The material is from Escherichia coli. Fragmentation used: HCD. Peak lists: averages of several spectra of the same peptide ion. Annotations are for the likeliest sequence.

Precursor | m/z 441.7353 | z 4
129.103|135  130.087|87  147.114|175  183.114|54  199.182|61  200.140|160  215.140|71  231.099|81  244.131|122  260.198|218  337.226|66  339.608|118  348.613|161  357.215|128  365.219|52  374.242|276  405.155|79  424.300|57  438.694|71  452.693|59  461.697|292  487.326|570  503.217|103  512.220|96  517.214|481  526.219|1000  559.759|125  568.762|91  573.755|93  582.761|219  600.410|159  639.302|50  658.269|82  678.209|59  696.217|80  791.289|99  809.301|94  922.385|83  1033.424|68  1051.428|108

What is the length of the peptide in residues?
Number of residues: 15.

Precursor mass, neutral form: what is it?
1762.912 Da, calculated as (m/z − 1.00728) × 4.

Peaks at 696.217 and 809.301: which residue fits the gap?
Spacing 113.084 -> leucine or isoleucine (L/I), residue mass 113.084.

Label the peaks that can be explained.
y1 +K 147.11
y2 +L 260.20
y3 +N 374.24
y4 +L 487.33
y5 +L 600.41
b6 696.22
b7 +I 809.30
b8 +L 922.39
b9 +E 1051.43
y1-H2O 129.10
y1-NH3 130.09
y3-NH3 357.22
b5-NH3 526.22
b6-H2O 678.21
b9-H2O 1033.42

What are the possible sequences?
EGVQEDILEILLNLK and a potassium ion in place of a proton (+37.956 Da), position not fixed by the fragments (confidence 0.99)